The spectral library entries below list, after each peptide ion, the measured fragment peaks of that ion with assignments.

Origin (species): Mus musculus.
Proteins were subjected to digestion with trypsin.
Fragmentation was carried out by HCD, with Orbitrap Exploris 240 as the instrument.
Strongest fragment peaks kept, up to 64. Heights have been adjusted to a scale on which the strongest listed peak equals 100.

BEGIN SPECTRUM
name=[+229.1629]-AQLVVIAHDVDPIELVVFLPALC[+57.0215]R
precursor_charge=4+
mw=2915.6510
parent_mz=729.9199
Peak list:
mz 110.0711 | int 19 | label Imm-H
mz 120.0806 | int 43 | label Imm-F
mz 123.5856 | int 5
mz 135.9145 | int 5
mz 136.0754 | int 14
mz 145.9927 | int 5
mz 159.0914 | int 12
mz 169.0972 | int 10 | label int PA
mz 175.1187 | int 10 | label y1
mz 179.9002 | int 6
mz 183.1489 | int 15 | label int PI-CO
mz 211.1436 | int 6 | label int PI
mz 227.5951 | int 9
mz 230.1701 | int 12 | label tag ion
mz 263.8969 | int 5
mz 282.1819 | int 8 | label int LPA
mz 308.6651 | int 9 | label y5²⁺
mz 318.1231 | int 6 | label y2-NH3
mz 340.1862 | int 12 | label int PIE
mz 376.2763 | int 14
mz 386.0791 | int 7
mz 386.6559 | int 6
mz 410.3939 | int 5
mz 473.3275 | int 29
mz 513.3602 | int 13
mz 515.2949 | int 13
mz 521.3024 | int 5
mz 533.0557 | int 5
mz 542.3511 | int 6 | label b3
mz 564.3554 | int 7
mz 588.8502 | int 33 | label b9²⁺
mz 601.8693 | int 15
mz 616.3228 | int 80 | label y5
mz 638.3842 | int 21 | label b10²⁺
mz 641.4205 | int 9 | label b4
mz 695.8962 | int 100 | label b11²⁺
mz 711.4253 | int 6
mz 712.5603 | int 5
mz 718.7623 | int 7
mz 740.4866 | int 10 | label b5
mz 744.4246 | int 40 | label b12²⁺
mz 787.4700 | int 9
mz 800.9650 | int 31 | label b13²⁺
mz 837.5667 | int 5
mz 851.4888 | int 7
mz 853.5708 | int 10 | label b6
mz 864.1553 | int 6
mz 865.4856 | int 68 | label b14²⁺
mz 868.4929 | int 7
mz 876.4742 | int 48 | label y7
mz 922.0280 | int 34 | label b15²⁺
mz 924.6094 | int 7 | label b7
mz 975.5385 | int 25 | label y8
mz 1015.5670 | int 6
mz 1033.2448 | int 8
mz 1074.6168 | int 7 | label y9
mz 1100.8446 | int 6
mz 1162.6390 | int 6
mz 1176.6896 | int 5 | label b9
mz 1390.7919 | int 12 | label b11
mz 1392.8031 | int 7
mz 1863.4148 | int 6
END SPECTRUM
Chance of being right: 99%

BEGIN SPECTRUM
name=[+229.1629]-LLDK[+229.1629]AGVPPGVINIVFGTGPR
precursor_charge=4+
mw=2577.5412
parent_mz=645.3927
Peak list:
mz 110.0710 | int 33
mz 120.0805 | int 77 | label Imm-F
mz 136.0754 | int 31
mz 143.1176 | int 9
mz 159.0910 | int 10
mz 171.1125 | int 7
mz 175.1185 | int 12 | label y1
mz 191.1173 | int 17
mz 219.1125 | int 15
mz 228.1339 | int 9 | label int AGV
mz 230.1694 | int 55 | label tag ion
mz 248.1798 | int 16
mz 252.1333 | int 12 | label int PPG
mz 322.1653 | int 25
mz 323.2067 | int 11
mz 334.1392 | int 9
mz 351.2018 | int 9 | label int GVPP
mz 371.6991 | int 40
mz 376.2747 | int 79
mz 405.1755 | int 8
mz 407.2178 | int 64
mz 456.7517 | int 30
mz 473.3272 | int 30
mz 487.2604 | int 10 | label y5
mz 489.3588 | int 59
mz 492.2711 | int 18
mz 517.3246 | int 8
mz 528.8431 | int 19 | label b6²⁺
mz 546.2709 | int 49
mz 559.3236 | int 9
mz 564.3799 | int 22
mz 578.3293 | int 9 | label y11-NH3²⁺
mz 578.3770 | int 61 | label b7²⁺
mz 591.3687 | int 7
mz 617.3807 | int 7
mz 620.3989 | int 37
mz 634.3289 | int 32 | label y6
mz 636.4058 | int 9
mz 643.3226 | int 24
mz 675.4359 | int 8 | label b9²⁺
mz 703.9404 | int 33 | label b10²⁺
mz 714.3946 | int 10
mz 733.3969 | int 36 | label y7
mz 735.4258 | int 50
mz 739.4756 | int 15
mz 742.3904 | int 41
mz 753.4744 | int 32 | label b11²⁺
mz 785.4346 | int 7
mz 787.4382 | int 9
mz 802.4672 | int 13
mz 806.4621 | int 32
mz 812.4216 | int 7
mz 813.4282 | int 100
mz 846.4810 | int 7 | label y8
mz 867.0387 | int 8 | label b13²⁺
mz 867.5399 | int 11 | label b13²⁺ iso1
mz 912.4958 | int 27
mz 915.5494 | int 11
mz 953.5305 | int 25
mz 960.5245 | int 15 | label y9
mz 983.5332 | int 32
mz 1024.5676 | int 14
mz 1127.7535 | int 10 | label a7
mz 1155.7480 | int 18 | label b7
END SPECTRUM
Chance of being right: 99%

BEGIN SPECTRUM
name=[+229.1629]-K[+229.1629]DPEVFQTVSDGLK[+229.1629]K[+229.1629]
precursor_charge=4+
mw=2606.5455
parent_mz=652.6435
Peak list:
mz 110.0712 | int 31
mz 120.0806 | int 21 | label Imm-F
mz 136.0756 | int 20
mz 175.1187 | int 13
mz 227.1017 | int 4 | label int PE
mz 230.1699 | int 33 | label tag ion
mz 248.1804 | int 11
mz 315.7382 | int 10
mz 351.2294 | int 5
mz 351.7308 | int 100 | label b2²⁺
mz 376.2754 | int 15 | label y1
mz 385.2544 | int 4
mz 450.7807 | int 5
mz 452.3226 | int 37 | label y4²⁺
mz 458.2783 | int 4
mz 459.7339 | int 6
mz 464.7780 | int 19 | label b4²⁺
mz 477.3233 | int 5
mz 499.2981 | int 6
mz 509.2696 | int 6
mz 514.3122 | int 13 | label b5²⁺
mz 529.3161 | int 5
mz 543.3082 | int 14
mz 545.3400 | int 7
mz 553.3544 | int 8 | label y6²⁺
mz 573.8481 | int 4
mz 587.8463 | int 10 | label b6²⁺
mz 596.3587 | int 4
mz 598.3685 | int 6
mz 602.8855 | int 6 | label y7²⁺
mz 637.3531 | int 4
mz 644.3436 | int 10
mz 648.6396 | int 7
mz 648.8863 | int 4
mz 693.3912 | int 4 | label b8-H2O²⁺
mz 702.3981 | int 8 | label b8²⁺
mz 702.4532 | int 8 | label b2
mz 706.3721 | int 5
mz 717.4360 | int 4 | label y9²⁺
mz 726.4250 | int 5
mz 733.5314 | int 3 | label y2
mz 767.3832 | int 4
mz 781.4005 | int 13
mz 790.9720 | int 10 | label y10²⁺
mz 797.4608 | int 7
mz 798.4648 | int 8
mz 816.3915 | int 6
mz 817.1423 | int 4
mz 817.4790 | int 16
mz 831.4124 | int 4
mz 840.5042 | int 4 | label y11²⁺
mz 852.9612 | int 5 | label b11²⁺
mz 872.9623 | int 3 | label b12-NH3²⁺
mz 873.4642 | int 6 | label b12-NH3²⁺ iso1
mz 903.6384 | int 6 | label y4
mz 922.4430 | int 3
mz 923.4438 | int 4
mz 928.5453 | int 4 | label b4
mz 945.5338 | int 4
mz 953.5547 | int 19 | label y13²⁺
mz 992.4683 | int 4
mz 1010.4780 | int 4
mz 1105.6945 | int 5 | label y6
mz 1150.6649 | int 4
END SPECTRUM
Chance of being right: 99%

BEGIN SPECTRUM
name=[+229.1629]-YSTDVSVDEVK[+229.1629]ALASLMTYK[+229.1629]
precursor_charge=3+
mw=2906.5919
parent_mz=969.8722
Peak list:
mz 110.0711 | int 11
mz 120.0807 | int 6
mz 136.0756 | int 7 | label Imm-Y
mz 158.1359 | int 5
mz 176.1594 | int 12
mz 188.1593 | int 10
mz 230.1697 | int 100 | label tag ion
mz 365.2378 | int 13 | label a1
mz 376.2753 | int 38 | label y1
mz 393.2329 | int 27 | label b1
mz 480.2657 | int 13 | label b2
mz 505.2703 | int 5
mz 539.3384 | int 22 | label y2
mz 581.3133 | int 8 | label b3
mz 640.3859 | int 30 | label y3
mz 696.3389 | int 66 | label b4
mz 726.3980 | int 11
mz 771.4258 | int 30 | label y4
mz 792.4816 | int 11 | label y10²⁺
mz 795.4068 | int 20 | label b5
mz 827.4568 | int 13
mz 829.4434 | int 5
mz 841.4553 | int 37 | label b11²⁺
mz 842.0180 | int 14 | label y11²⁺
mz 857.4388 | int 16
mz 876.9736 | int 33 | label b12²⁺
mz 882.4405 | int 18 | label b6
mz 884.5121 | int 13 | label y5
mz 906.5386 | int 23 | label y12²⁺
mz 919.5170 | int 5
mz 933.5164 | int 33 | label b13²⁺
mz 955.5329 | int 8 | label y13-NH3²⁺
mz 963.8639 | int 8 | label p-H2O³⁺
mz 964.0508 | int 5 | label y13²⁺
mz 981.5084 | int 8 | label b7
mz 998.5408 | int 5
mz 1003.5433 | int 7 | label b15-H2O²⁺
mz 1012.5504 | int 15 | label b15²⁺
mz 1014.0857 | int 5
mz 1042.5790 | int 38 | label y7
mz 1057.0992 | int 9 | label y15²⁺
mz 1057.6035 | int 18 | label y15²⁺ iso1
mz 1060.0886 | int 6 | label b16-H2O²⁺
mz 1069.0924 | int 9 | label b16²⁺
mz 1096.5352 | int 35 | label b8
mz 1106.6360 | int 16 | label y16²⁺
mz 1134.6157 | int 8 | label b17²⁺
mz 1155.6639 | int 22 | label y8
mz 1164.1448 | int 5 | label y17²⁺
mz 1185.6385 | int 9
mz 1225.5793 | int 16 | label b9
mz 1226.7010 | int 25 | label y9
mz 1258.1805 | int 11 | label y19²⁺
mz 1324.6481 | int 10 | label b10
mz 1339.7219 | int 5
mz 1340.2200 | int 12
mz 1341.6732 | int 5
mz 1366.7322 | int 13
mz 1375.2402 | int 25
mz 1375.7397 | int 93
mz 1524.7694 | int 7
mz 1583.9639 | int 6 | label y10
mz 1655.9459 | int 5
mz 1708.9028 | int 6
END SPECTRUM
Chance of being right: 99%